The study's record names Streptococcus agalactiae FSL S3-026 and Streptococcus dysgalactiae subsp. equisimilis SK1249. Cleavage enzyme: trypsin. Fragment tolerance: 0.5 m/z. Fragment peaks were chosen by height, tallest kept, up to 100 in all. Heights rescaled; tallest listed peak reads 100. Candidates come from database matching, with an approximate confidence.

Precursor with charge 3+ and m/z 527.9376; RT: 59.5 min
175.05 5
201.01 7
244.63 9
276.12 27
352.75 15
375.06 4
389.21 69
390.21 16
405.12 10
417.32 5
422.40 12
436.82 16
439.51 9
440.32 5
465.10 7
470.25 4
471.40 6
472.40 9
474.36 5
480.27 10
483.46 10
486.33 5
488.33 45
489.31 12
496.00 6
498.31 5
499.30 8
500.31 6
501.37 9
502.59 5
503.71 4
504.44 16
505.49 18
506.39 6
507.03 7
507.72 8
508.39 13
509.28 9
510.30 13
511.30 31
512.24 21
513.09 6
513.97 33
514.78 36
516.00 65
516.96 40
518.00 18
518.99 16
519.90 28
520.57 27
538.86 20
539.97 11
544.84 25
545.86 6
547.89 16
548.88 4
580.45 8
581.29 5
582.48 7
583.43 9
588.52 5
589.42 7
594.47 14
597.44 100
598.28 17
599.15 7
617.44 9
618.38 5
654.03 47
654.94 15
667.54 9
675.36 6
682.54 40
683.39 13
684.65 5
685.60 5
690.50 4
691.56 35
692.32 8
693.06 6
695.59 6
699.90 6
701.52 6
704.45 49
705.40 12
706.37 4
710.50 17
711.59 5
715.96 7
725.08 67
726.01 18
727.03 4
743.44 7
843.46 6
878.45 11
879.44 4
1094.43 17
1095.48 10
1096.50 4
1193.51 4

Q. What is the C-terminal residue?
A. R = arginine.

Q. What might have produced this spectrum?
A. TVGFVGGMESEVITR
Estimated confidence: 0.99

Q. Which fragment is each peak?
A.
y1: 175.05
b2: 201.01
y4^2+: 244.63
y2: 276.12
y6^2+: 352.75
y3: 389.21
y3 13C: 390.21
b4: 405.12
y7^2+: 417.32
y4-H2O: 470.25
b10^2+: 483.46
b5-H2O: 486.33
y4: 488.33
y4 13C: 489.31
y9^2+: 511.30
b11-H2O^2+: 538.86
b11^2+: 547.89
y11^2+: 589.42
b12^2+: 597.44
y5: 617.44
b13^2+: 654.03
y13^2+: 691.56
y6 or b14^2+: 704.45
b9: 878.45
b9 13C: 879.44
b11: 1094.43
b11 13C: 1095.48
b12: 1193.51